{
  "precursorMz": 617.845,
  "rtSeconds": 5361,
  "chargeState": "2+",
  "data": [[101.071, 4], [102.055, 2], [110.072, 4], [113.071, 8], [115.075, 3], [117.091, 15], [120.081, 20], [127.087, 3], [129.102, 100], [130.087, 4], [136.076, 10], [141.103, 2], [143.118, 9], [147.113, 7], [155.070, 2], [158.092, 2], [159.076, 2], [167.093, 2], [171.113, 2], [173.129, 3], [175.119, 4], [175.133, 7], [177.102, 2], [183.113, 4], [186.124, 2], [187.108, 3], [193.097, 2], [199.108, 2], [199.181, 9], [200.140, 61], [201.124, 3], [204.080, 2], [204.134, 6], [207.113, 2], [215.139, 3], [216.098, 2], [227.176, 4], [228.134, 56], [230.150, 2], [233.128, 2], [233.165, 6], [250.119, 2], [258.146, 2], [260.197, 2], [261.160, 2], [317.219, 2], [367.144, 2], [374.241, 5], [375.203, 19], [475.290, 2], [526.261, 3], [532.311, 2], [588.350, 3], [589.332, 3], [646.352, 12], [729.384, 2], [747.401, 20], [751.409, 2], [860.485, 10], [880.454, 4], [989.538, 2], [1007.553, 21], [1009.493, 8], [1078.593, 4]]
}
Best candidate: [Carbamidomethyl]-VAFITGGGTGLGK
Estimated confidence: 0.85
Mods: carbamidomethylation on the N-terminus
Calculated mass: 1233.6717 Da
Explained intensity: 75%
Cleavages seen: 12 of 12
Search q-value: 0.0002
Protein: 2,4-dienoyl-CoA reductase [(3E)-enoyl-CoA-producing], mitochondrial (DECR1, Q16698)
Location: 61-73
Species: Homo sapiens
Peak annotations: 129.10 [a1] | 200.14 [a2] | 228.13 [b2] | 1007.55 [y11] | 747.40 [y9] | 120.08 [immonium F] | 375.20 [b3] | 646.35 [b6] | 860.49 [y10] | 143.12 [internal GL-CO] | 147.11 [y1] | 233.17 [internal FI-CO] | 204.13 [y2] | 374.24 [y4] | 1078.59 [y12] | 130.09 [y1-NH3] | 187.11 [y2-NH3] | 589.33 [b5] | 215.14 [internal IT] | 261.16 [internal FI] | 171.11 [internal GL] | 475.29 [y5] | 317.22 [y3] | 186.12 [y2-H2O] | 258.15 [y6-NH3(2+)] | 532.31 [y6] | 729.38 [y9-H2O] | 989.54 [y11-H2O] | 216.10 [internal TGG] | 159.08 [internal TG]

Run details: Species sampled: Homo sapiens. The study evaluates tape stripping of the stratum corneum as a non-invasive way to profile the skin proteome in actinic keratosis. Tape strips from lesional and normal skin of five patients were analysed by label-free LC-MS/MS, each in two technical replicate injections. Conditions of this sample: material: skin stratum corneum (tape strip); clinical group: actinic keratosis lesion. The proteins had been digested by trypsin. Recorded with HCD fragmentation (instrument: Q Exactive).